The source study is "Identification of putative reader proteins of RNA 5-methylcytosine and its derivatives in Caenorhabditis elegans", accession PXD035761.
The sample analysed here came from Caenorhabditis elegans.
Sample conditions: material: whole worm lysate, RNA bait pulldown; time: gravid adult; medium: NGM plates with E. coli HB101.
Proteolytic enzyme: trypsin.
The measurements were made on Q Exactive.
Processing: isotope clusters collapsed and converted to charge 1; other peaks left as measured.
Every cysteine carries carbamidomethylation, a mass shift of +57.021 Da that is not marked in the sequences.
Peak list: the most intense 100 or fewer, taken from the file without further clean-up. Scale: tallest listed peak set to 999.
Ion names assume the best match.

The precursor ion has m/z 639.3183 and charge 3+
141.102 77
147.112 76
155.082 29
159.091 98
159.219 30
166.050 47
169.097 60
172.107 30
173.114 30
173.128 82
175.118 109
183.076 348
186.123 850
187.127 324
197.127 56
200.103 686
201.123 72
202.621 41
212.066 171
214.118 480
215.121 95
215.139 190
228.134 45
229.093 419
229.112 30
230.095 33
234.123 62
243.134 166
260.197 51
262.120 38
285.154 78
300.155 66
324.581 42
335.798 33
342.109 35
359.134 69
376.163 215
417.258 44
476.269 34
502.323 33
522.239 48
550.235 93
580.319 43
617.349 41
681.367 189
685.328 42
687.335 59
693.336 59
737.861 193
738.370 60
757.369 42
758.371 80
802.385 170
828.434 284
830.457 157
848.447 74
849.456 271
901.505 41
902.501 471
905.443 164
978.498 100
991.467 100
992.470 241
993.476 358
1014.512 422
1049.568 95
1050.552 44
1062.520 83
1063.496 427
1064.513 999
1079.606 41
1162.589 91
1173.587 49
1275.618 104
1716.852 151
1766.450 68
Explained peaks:
  147.112 y1
  417.258 y3
  580.319 y4
  681.367 y5
  828.434 y6
  1014.512 y7
  1275.618 y9
  737.861 y11^2
  802.385 y12^2
  1716.852 y13
  200.103 b2
  693.336 y10-H2O^2
  183.076 b2-NH3
  172.107 a2
  159.091 imm(W)
Call: AQIEAQNFWFTYNRK (99%)
Modifications: none | Chemical formula: C89H126N24O24 | Calculated mass: 1914.9377 Da | Error: -2.4 ppm | Cleavages seen: 10 of 14 | Organism: Caenorhabditis elegans | Order not fixed by the main ion series: A1-Q2, A5-Q6, N7-F8, N13-R14